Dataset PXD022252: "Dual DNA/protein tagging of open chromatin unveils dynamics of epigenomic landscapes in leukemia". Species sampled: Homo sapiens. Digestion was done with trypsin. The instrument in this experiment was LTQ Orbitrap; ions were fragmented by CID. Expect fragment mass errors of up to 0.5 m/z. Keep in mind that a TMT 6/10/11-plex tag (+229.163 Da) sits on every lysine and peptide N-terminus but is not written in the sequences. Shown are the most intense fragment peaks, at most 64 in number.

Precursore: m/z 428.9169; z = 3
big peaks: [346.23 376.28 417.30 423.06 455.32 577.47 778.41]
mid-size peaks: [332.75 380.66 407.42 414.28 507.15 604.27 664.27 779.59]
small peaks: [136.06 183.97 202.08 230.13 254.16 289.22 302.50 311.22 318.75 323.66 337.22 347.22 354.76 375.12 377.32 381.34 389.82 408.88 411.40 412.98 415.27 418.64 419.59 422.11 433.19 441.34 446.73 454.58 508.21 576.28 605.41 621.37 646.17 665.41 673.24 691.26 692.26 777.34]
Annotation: y1 +K at 376.28; y2 +M at 507.15; y2^2+ at 254.16; y3 +N at 621.37; y3^2+ at 311.22; y4^2+ +S at 354.76; b2 +AI at 414.28; b3 +Y at 577.47; b4 +S at 664.27; b4^2+ at 332.75; b5 +N at 778.41; b5^2+ at 389.82; b6^2+ +M at 455.32; y3-17 at 604.27; b4-18^2+ at 323.66; b5-18^2+ at 380.66; b6-18^2+ or b6-17^2+ at 446.73; p-18^3+ at 423.06; immonium Y at 136.06; y1 isotope at 377.32; b2 isotope at 415.27; y2 isotope at 508.21; y3-17 isotope at 605.41; b4 isotope at 665.41; b5 isotope at 779.59
Putative IDs:
  AIYSNMK - high, 99%
Elemental formula: C52[13C]8H99N11[15N]2O15S
Calculated mass: 1283.7313 Da
Matched intensity: 68%
Bond coverage: 5 of 6
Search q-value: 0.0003
Organism: Homo sapiens
Neutral mass: 1283.729 Da
Order not shown by the fragments: A1-I2